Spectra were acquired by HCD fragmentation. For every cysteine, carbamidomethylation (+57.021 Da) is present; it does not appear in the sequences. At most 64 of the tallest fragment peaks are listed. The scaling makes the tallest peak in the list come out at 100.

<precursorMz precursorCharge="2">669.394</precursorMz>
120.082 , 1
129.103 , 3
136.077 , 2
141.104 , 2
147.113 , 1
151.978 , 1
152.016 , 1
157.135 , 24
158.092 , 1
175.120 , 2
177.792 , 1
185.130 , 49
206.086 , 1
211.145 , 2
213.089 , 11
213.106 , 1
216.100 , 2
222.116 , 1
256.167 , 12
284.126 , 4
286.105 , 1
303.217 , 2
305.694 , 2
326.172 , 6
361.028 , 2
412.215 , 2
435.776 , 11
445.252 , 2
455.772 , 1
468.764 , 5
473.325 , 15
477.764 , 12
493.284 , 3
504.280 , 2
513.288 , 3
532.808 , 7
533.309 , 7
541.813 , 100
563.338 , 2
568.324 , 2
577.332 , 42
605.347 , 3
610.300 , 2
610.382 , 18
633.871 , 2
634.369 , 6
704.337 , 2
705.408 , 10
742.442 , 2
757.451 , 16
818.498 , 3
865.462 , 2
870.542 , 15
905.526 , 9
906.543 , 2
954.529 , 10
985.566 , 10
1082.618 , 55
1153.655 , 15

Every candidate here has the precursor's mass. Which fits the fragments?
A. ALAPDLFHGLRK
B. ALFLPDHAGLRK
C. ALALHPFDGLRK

ALAPDLFHGLRK, candidate A.

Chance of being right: 0.99
Fragment ions:
120.082 imm F
129.103 y_1-H2O
147.113 y_1
157.135 a_2
185.130 b_2
213.089 int(PD)
256.167 b_3
284.126 int(APD)
303.217 y_2
326.172 int(PDL)
435.776 y_7(2+)
473.325 y_4
493.284 y_8(2+)
532.808 y_9-H2O(2+)
533.309 y_9-H2O(2+) isotope
541.813 y_9(2+)
568.324 y_10-H2O(2+)
577.332 y_10(2+)
610.300 int(PDLFH)
610.382 y_5
633.871 y_11(2+)
757.451 y_6
865.462 b_8
870.542 y_7
985.566 y_8
1082.618 y_9
1153.655 y_10